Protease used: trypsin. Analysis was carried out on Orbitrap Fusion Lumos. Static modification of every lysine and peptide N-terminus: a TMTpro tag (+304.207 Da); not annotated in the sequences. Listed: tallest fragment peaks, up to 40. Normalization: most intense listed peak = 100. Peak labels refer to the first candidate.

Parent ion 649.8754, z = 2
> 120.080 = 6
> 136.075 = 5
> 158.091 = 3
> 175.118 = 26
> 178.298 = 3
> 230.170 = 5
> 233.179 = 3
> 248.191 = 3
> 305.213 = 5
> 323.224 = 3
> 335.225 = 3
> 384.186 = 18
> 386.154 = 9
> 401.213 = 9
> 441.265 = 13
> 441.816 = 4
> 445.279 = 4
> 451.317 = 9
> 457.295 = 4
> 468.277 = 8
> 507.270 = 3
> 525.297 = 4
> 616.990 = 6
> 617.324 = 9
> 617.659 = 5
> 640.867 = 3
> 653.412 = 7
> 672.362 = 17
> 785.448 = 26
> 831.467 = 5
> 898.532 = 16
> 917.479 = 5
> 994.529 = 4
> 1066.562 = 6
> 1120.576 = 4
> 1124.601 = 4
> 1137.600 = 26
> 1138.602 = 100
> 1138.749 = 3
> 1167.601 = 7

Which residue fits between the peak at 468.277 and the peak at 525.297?
The gap comes to 57.020. The residue that fits is glycine (G), residue mass 57.021.

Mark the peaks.
immonium F (120.080), immonium Y (136.075), y1-NH3 (158.091), y1 (175.118), tag ion (305.213), y3-NH3 (384.186), y3 (401.213), b1 (468.277), b2 (525.297), p-H2O++ (640.867), b3 (672.362), b4 (785.448), y7 (831.467), b5 (898.532)

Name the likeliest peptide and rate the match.
YGFLLPER (confidence 98%)

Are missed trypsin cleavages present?
Zero.

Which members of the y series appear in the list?
y1, y3 and y7.

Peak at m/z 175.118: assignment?
The signal at m/z 175.118 corresponds to y1, namely the last residue (R), charge 1+.

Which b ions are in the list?
b1, b2, b3, b4 and b5.